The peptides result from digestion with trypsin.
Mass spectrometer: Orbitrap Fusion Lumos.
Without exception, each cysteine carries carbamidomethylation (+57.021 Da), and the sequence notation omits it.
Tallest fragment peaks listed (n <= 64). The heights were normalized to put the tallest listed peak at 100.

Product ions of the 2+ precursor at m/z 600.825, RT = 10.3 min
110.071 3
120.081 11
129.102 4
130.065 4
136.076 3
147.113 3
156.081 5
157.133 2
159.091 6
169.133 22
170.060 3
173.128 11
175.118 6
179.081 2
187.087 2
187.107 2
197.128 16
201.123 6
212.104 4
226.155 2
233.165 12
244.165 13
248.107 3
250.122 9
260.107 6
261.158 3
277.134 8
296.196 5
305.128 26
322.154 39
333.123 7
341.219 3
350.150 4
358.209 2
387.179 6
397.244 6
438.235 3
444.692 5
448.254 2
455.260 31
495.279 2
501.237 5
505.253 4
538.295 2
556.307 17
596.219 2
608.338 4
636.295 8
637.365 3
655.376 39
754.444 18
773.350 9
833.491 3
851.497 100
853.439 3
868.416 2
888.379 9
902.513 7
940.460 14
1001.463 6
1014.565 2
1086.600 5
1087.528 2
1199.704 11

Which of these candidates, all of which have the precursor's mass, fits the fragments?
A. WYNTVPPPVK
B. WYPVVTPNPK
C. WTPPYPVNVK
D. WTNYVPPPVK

B: WYPVVTPNPK. Ion matches (b and y): 4 for A, 10 for B, 2 for C and 2 for D.

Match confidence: high
Identified fragments: 129.102 (y1-H2O), 136.076 (immonium Y), 147.113 (y1), 159.091 (immonium W), 169.133 (internal-PV-CO), 173.128 (internal-VT-CO), 197.128 (internal-PV), 201.123 (internal-VT), 212.104 (internal-PN), 226.155 (y2-H2O), 244.165 (y2), 296.196 (internal-PVV), 322.154 (a2), 350.150 (b2), 358.209 (y3), 397.244 (internal-PVVT), 438.235 (y4-NH3), 455.260 (y4), 538.295 (y5-H2O), 556.307 (y5), 608.338 (internal-PVVTPN), 637.365 (y6-H2O), 655.376 (y6), 754.444 (y7), 833.491 (y8-H2O), 851.497 (y8), 940.460 (b8-NH3), 1014.565 (y9)